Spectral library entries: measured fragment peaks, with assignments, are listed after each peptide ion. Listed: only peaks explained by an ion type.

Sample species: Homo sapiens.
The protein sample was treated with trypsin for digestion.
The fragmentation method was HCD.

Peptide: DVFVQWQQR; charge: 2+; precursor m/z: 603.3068
<peaks>
120.081;999 <imm F>
745.374;684 <y5>
187.107;655 <a2>
617.315;377 <y4>
844.441;362 <y6>
215.102;344 <b2>
175.119;304 <y1>
991.508;294 <y7>
219.149;264 <internal VF-28>
362.170;187 <b3>
728.353;157 <y5-17>
431.237;135 <y3>
303.179;85 <y2>
286.151;83 <y2-17>
247.143;66 <internal VF>
159.091;51 <imm W>
228.136;47 <internal VQ>
315.144;43 <internal QW>
375.202;43 <internal FVQ>
414.212;40 <y3-17>
</peaks>
Probability correct: 99%

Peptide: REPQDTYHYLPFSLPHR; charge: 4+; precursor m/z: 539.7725
<peaks>
409.230;999 <y3>
514.233;891 <b8^2+>
110.071;831 <imm H>
595.765;795 <b9^2+>
136.076;635 <imm Y>
175.119;497 <y1>
652.308;490 <b10^2+>
120.080;366 <imm F>
890.395;293 <b7>
205.119;266 <y3^2+>
609.346;228 <y5>
312.177;136 <y2>
626.287;125 <b5>
1027.451;114 <b8>
</peaks>
Probability correct: 99%

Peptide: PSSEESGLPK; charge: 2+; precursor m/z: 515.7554
<peaks>
357.250;999 <y3>
933.452;576 <y9>
157.097;466 <a2>
147.113;415 <y1>
846.420;315 <y8>
674.263;250 <b7>
185.092;243 <b2>
183.149;233 <internal LP-28>
130.086;210 <y1-17>
129.102;186 <y1-18>
211.144;186 <internal LP>
167.081;105 <b2-18>
759.388;100 <y7>
254.113;90 <b3-18>
656.251;71 <b7-18>
915.441;57 <y9-18>
339.239;45 <y3-18>
272.124;33 <b3>
274.104;31 <internal ESG>
828.410;28 <y8-18>
157.063;27 <internal SS-18>
403.145;23 <internal EESG>
787.344;21 <b8>
175.071;19 <internal SS>
256.093;17 <internal ESG-18>
</peaks>
Probability correct: 99%

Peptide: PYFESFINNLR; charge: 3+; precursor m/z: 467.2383
<peaks>
120.081;999 <imm F>
516.288;756 <y4>
261.124;291 <b2>
233.129;285 <a2>
629.370;215 <y5>
175.119;194 <y1>
499.261;159 <y4-17>
136.076;154 <imm Y>
402.247;105 <y3>
537.235;96 <b4>
408.191;89 <b3>
606.256;79 <b5-18>
229.092;72 <internal NN>
271.177;65 <y2-17>
288.201;64 <y2>
277.120;55 <internal FE>
624.269;55 <b5>
228.135;53 <internal IN>
342.176;44 <internal INN>
311.141;36 <internal YF>
</peaks>
Probability correct: 99%

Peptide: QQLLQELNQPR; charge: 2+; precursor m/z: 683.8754
<peaks>
884.459;999 <y7>
1110.628;748 <y9>
997.542;712 <y8>
756.399;694 <y6>
674.870;621 <parent-18^2+>
353.182;543 <b3-17>
240.098;469 <b2-17>
239.114;397 <b2-18>
627.357;384 <y5>
257.124;314 <b2>
272.172;284 <y2>
867.434;280 <y7-17>
514.273;231 <y4>
352.199;197 <b3-18>
175.119;175 <y1>
370.208;141 <b3>
255.146;115 <y2-17>
400.228;93 <y3>
465.284;89 <b4-18>
466.264;85 <b4-17>
866.448;80 <y7-18>
258.107;78 <internal QE>
242.150;65 <internal QL>
593.335;51 <b5-18>
723.372;49 <b6-17>
738.383;47 <y6-18>
433.732;47 <y7-18^2+>
1093.607;45 <y9-17>
980.520;41 <y8-17>
</peaks>
Probability correct: 99%